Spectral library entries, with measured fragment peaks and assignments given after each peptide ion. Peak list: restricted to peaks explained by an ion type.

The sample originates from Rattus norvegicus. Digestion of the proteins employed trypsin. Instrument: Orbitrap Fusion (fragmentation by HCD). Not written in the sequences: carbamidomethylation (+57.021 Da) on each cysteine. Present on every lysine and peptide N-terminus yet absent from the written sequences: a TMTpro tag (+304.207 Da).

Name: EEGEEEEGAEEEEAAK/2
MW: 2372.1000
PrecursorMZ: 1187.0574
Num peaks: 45
187.071 3 int EG
241.082 8 int EE-18
259.092 10 int EE
298.103 5 int EGE-18
305.214 29 intact tag
316.114 4 int EGE
370.124 4 int EEE-18
388.135 4 int EEE
406.262 15 a1
434.257 63 b1
451.319 100 y1
522.356 60 y2
535.304 11 a2
563.299 35 b2
593.393 45 y3
620.320 15 b3
704.424 3 y4-18
721.368 11 a4
722.435 23 y4
749.363 27 b4
833.469 3 y5-18
834.474 3 y5-18 M+1
850.410 7 a5
851.478 16 y5
878.405 29 b5
979.453 5 a6
980.520 14 y6
1007.447 24 b6
1108.496 7 a7
1109.563 9 y7
1110.565 12 y7 M+1
1136.489 22 b7
1178.551 27 prec-17^2
1180.600 3 y8
1181.603 4 y8 M+1
1193.510 11 b8
1236.550 4 a9
1237.554 4 a9 M+1
1237.621 9 y9
1264.547 11 b9
1365.595 3 a10
1366.668 4 y10
1393.592 7 b10
1394.591 8 b10 M+1
1780.721 6 b13
Reliability: firm, 99%

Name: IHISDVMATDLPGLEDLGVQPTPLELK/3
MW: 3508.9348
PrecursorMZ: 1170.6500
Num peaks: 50
155.081 13 int PG
171.113 6 int GL
183.149 13 int LP-28
211.144 11 int LP
243.134 7 int LE
268.165 15 int LPG
278.182 8 b2^2
305.214 11 intact tag
340.186 17 int PLE
390.303 8 a1
397.208 32 int PGLE
415.182 6 int GLED
418.298 33 b1
426.748 6 b5-18^2
435.754 62 b5^2
451.320 71 y1
452.295 22 y5^2
453.270 6 int PLEL
485.288 61 b6^2
512.235 57 int PGLED
527.362 6 a2
550.808 33 b7^2
555.357 39 b2
564.404 52 y2
586.326 29 b8^2
606.369 12 y8-18^2
625.319 11 int PGLEDL
627.845 11 b9-18^2
668.441 26 b3
675.435 7 y3-18
685.358 29 b10-18^2
693.446 39 y3
694.364 100 b10^2
741.900 7 b11-18^2
750.906 15 b11^2
755.473 9 b4
806.529 7 y4
818.937 7 b13-18^2
827.943 6 b13^2
870.500 37 b5
903.583 82 y5
969.568 29 b6
1004.630 11 y6
1100.608 20 b7
1101.683 79 y7
1211.729 10 y8-18
1212.716 20 y8-17
1385.831 8 y10
1387.720 42 b10
1500.803 23 b11
Reliability: firm, 99%